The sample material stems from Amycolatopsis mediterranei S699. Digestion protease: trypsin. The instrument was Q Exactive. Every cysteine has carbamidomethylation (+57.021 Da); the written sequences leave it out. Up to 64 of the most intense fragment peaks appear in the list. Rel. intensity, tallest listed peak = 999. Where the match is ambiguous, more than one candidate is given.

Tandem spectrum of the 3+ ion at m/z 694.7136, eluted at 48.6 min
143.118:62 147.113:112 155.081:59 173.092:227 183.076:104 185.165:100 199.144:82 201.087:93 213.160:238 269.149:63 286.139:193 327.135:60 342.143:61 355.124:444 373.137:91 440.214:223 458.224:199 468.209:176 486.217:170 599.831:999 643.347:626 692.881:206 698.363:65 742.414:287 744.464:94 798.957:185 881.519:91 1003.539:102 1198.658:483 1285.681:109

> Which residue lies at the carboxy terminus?
Lysine, i.e. K.

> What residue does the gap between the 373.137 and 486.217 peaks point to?
The residue mass of leucine or isoleucine (L/I) is 113.084, which matches the gap of 113.080.

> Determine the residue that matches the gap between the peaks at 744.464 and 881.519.
The gap is 137.055, which matches histidine (H), residue mass 137.059.

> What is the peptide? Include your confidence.
EADGLIVVSPGYHGALSGLVK
Probability: 0.99
Next best: n/a

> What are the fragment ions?
y1 147.113
y8 744.464
y9 881.519
y12 1198.658
y12^2 599.831
y13 1285.681
y13^2 643.347
y14^2 692.881
y15^2 742.414
y16^2 798.957
b2 201.087
b4 373.137
b5 486.217
b7 698.363
b2-H2O 183.076
b4-H2O 355.124
b5-H2O 468.209
a2 173.092
a5 458.224
int PG 155.081
int IV-CO 185.165
int VV 199.144
int IV 213.160
int DGL 286.139

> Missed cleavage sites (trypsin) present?
No, none.

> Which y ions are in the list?
y1, y8, y9, y12, y13, y14, y15 and y16.